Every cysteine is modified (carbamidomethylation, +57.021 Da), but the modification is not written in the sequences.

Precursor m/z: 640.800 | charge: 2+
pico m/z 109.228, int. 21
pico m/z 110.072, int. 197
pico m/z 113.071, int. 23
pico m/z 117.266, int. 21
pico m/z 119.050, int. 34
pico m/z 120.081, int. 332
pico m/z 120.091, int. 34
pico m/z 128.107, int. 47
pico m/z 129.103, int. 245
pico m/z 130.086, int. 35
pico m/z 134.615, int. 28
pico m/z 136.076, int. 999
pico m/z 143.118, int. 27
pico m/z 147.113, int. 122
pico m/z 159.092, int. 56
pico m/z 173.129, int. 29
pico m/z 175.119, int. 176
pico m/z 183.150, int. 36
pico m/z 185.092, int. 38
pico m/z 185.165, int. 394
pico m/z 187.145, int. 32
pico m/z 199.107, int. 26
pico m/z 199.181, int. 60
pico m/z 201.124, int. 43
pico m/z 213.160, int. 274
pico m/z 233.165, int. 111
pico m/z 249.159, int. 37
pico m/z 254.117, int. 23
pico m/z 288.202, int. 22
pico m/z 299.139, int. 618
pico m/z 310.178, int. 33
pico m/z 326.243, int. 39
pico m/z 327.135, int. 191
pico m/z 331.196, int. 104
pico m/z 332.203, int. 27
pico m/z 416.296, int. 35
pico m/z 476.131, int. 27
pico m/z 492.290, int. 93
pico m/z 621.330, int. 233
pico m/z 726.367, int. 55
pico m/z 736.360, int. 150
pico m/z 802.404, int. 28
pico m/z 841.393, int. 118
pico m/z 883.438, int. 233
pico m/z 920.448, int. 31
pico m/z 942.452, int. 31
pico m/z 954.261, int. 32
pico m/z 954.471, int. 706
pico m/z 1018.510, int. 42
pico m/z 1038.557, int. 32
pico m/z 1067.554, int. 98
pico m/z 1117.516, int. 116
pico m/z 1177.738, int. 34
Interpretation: YYAFDEAFVR
P(correct): 99%
Calculated monoisotopic mass: 1279.5873 Da
Protein match: Acidic fibroblast growth factor intracellular-binding protein (FIBP, O43427)
Species: Homo sapiens
Fragment annotation: y1 = 175.119; y4 = 492.290; y5 = 621.330; y6 = 736.360; y7 = 883.438; y8 = 954.471; y9 = 1117.516; b2 = 327.135; a2 = 299.139; immonium F = 120.081; immonium Y = 136.076

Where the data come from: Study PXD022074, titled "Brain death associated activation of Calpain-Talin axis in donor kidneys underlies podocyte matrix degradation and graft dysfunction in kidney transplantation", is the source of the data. Species: Homo sapiens. The sample: run type: fraction series; material: kidney cortex biopsy, pooled; fraction: gel slice 15. Digestion of the proteins employed trypsin. Note that the instrument was Q Exactive HF.